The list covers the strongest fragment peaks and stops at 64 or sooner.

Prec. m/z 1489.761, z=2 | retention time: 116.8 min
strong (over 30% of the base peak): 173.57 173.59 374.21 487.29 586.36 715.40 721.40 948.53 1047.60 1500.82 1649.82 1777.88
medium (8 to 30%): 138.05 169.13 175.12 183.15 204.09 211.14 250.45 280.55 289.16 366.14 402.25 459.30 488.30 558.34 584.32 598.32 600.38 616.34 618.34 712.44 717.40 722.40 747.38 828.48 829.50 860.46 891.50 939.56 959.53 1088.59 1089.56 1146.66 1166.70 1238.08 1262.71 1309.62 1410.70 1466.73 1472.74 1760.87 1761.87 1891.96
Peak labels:
175.12 y_1 +R
289.16 y_2 +N
402.25 y_3 +L
558.34 y_5 +GV
721.40 y_6 +Y
891.50 y_8 +GI
948.53 y_9 +G
1047.60 y_10 +V
1146.66 y_11 +V
1500.82 y_14 +PEQ
1649.82 y_15 +C(mmts)
1777.88 y_16 +Q
584.32 b_5
747.38 b_6 +Y
860.46 b_7 +L
959.53 b_8 +V
1088.59 b_9 +E
1760.87 y_16-NH3
183.15 int. PI-CO
211.14 int. PI
374.21 int. PIY
487.29 int. PIYL
586.36 int. PIYLV
1761.87 y_16-NH3 M+1
Top candidate: LMEPIYLVEIQC(mmts)PEQVVGGIYGVLNR
Conf.: 99%
Other possibilities: none
Modified residues: methylthio (MMTS) blocking on C12
Formula: C134H216N32O38S3
Calculated mass: 2977.5115 Da
Explained intensity: 54%
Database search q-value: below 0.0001
Organism: Mus musculus
Measured neutral mass: 2977.507 Da

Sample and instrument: Sampled organism(s): Mus musculus. Conditions of this sample: material: lacrimal gland; strain: BALB/c; health: healthy control; time: 38 weeks of age; extract: urea lysate, S-Trap tryptic digest. Enzyme used for proteolysis: trypsin. Note that the data were acquired on Orbitrap Fusion ETD with HCD fragmentation.